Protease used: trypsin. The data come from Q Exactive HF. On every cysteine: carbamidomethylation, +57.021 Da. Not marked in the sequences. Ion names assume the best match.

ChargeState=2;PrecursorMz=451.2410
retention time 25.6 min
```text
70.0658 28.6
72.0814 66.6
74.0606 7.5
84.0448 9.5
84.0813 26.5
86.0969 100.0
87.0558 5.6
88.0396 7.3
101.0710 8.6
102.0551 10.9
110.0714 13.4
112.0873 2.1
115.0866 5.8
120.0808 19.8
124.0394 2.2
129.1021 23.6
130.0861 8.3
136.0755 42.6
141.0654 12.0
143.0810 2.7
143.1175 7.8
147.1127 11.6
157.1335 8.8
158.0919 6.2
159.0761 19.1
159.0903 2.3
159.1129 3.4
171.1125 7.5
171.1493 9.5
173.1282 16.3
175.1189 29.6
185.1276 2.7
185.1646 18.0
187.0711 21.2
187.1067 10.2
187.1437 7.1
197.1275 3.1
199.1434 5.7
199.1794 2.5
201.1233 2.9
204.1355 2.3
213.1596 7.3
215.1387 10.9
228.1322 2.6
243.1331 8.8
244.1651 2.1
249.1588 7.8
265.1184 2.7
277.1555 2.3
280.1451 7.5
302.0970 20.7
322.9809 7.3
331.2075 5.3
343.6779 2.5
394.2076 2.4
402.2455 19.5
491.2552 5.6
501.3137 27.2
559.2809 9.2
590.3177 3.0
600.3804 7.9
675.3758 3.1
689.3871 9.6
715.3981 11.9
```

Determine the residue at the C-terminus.
R, arginine.

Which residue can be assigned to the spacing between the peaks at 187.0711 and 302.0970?
Peak-to-peak difference 115.0259; matches aspartate (D), residue mass 115.0269.

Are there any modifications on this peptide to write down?
None.

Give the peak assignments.
175.1189 y1+ +R; 331.2075 y3+ +GV; 402.2455 y4+ +A; 501.3137 y5+ +V; 600.3804 y6+ +V; 187.0711 b2+ +GE; 302.0970 b3+ +D; 158.0919 y1-NH3+; 159.0761 a2+; 228.1322 internal VAG; 72.0814 imm(V); 84.0448 imm(E-H2O); 88.0396 imm(D); 102.0551 imm(E); 112.0873 imm(R-NH3)

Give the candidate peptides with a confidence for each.
- GEDVVAGVR (prob. 0.99)

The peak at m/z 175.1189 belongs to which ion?
m/z: 175.1189 | Ion: y1+ | Description: the last residue (R), charge 1+